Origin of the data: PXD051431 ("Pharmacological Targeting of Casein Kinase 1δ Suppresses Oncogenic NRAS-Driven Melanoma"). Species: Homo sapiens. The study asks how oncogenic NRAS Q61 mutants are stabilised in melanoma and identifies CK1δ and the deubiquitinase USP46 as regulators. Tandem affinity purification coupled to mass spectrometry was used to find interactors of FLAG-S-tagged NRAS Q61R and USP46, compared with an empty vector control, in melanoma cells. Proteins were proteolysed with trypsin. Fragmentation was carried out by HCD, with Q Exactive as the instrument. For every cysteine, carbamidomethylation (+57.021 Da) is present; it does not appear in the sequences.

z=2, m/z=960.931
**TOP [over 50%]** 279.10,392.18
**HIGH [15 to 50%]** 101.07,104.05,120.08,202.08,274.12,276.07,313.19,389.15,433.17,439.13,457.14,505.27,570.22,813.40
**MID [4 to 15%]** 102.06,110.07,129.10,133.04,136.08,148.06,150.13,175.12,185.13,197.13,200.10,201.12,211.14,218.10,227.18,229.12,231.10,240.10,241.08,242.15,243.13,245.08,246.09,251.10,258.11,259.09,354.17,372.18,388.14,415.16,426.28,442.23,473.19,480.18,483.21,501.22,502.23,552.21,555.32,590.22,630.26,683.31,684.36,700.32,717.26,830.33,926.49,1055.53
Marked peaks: 279.10 (y2); 313.19 (b3); 101.07 (Q immonium); 813.40 (b7); 104.05 (M immonium); 926.49 (b8); 372.18 (internal-LEE); 555.32 (b5); 185.13 (b2); 148.06 (y1); 102.06 (E immonium); 1055.53 (b9); 684.36 (b6); 442.23 (internal-AQLE); 501.22 (internal-LEEE); 426.28 (b4); 388.14 (internal-EEE); 480.18 (y4); 354.17 (internal-LEE-H2O); 590.22 (y5-H2O)
Sequences that fit:
#1 IAQLEEELEEEQSNME (confidence 99%)
Modifications: none
Molecular formula: C78H125N19O35S
Theoretical neutral mass: 1919.8306 Da
Explained intensity: 35%
Source protein: Myosin-10 (MYH10, P35580)
Neutral mass: 1919.847 Da
Specificity: one end was not made by the enzyme